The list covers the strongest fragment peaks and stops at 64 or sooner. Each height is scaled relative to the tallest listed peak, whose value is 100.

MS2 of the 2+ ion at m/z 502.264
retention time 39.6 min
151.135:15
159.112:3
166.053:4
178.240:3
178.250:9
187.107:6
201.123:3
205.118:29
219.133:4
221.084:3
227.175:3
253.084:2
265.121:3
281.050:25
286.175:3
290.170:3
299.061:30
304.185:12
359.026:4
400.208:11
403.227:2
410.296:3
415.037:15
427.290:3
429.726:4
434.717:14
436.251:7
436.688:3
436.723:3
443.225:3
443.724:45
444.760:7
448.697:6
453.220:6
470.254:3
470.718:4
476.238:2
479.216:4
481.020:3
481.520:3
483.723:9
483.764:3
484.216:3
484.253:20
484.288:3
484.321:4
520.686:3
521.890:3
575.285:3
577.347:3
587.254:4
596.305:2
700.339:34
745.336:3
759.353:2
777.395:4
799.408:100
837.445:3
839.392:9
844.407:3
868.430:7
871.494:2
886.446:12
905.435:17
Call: THGQYIVSV
P(correct): 0.60
Other contenders: HQASYLVSV (0.25)
Different peptides fit this precursor.
Precursor neutral mass: 1002.513 Da
Ion assignments for the first candidate: y2-18 (187.107) | y2 (205.118) | y3-18 (286.175) | y3 (304.185) | b7^2 (400.208) | b8-18^2 (434.717) | y8-17^2 (443.225) | b8^2 (443.724) | b5 (587.254) | b6 (700.339) | b7 (799.408) | b8-18 (868.430) | b8 (886.446)

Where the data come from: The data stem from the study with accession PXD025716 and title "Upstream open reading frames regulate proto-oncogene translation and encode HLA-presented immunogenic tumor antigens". The material is from Homo sapiens. Sample details: material: CD34-enriched hematopoietic progenitor cells from mobilized blood; clinical group: benign (no hematological malignancy); extract: HLA class I peptides (W6/32 immunoaffinity); method: nano-LC-MS/MS, Orbitrap Fusion Lumos, CID, positive. A protease was not used on the sample before the peptides were measured. Fragmentation = CID.